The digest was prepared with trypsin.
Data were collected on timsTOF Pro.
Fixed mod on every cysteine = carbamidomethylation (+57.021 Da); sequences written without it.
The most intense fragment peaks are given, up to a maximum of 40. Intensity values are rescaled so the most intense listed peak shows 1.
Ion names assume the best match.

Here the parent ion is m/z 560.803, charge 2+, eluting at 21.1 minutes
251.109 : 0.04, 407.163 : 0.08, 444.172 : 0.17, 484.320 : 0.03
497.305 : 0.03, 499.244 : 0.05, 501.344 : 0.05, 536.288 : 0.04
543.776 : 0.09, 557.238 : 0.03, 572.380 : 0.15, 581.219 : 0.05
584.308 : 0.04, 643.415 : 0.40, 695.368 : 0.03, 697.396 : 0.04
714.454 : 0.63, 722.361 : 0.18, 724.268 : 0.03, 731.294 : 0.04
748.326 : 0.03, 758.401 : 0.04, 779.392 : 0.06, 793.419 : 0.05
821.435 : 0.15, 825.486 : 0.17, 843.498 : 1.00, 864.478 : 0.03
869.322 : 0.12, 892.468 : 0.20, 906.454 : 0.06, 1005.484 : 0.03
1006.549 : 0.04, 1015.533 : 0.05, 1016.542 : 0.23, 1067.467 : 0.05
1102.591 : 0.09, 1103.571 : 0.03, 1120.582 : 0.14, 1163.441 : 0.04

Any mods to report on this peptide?
Nope.

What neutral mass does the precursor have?
A neutral mass of 1119.591 Da follows from (m/z − 1.00728) × 2.

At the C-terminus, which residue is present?
Lysine (K).

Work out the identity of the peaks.
501.34 [y4], 572.38 [y5], 643.42 [y6], 714.45 [y7], 843.50 [y8], 1006.55 [y9], 407.16 [b3], 748.33 [b7], 484.32 [y4-NH3], 825.49 [y8-H2O], 731.29 [b7-NH3]

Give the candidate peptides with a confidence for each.
NYEAAAQLIK, probability 0.99

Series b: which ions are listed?
b3 and b7.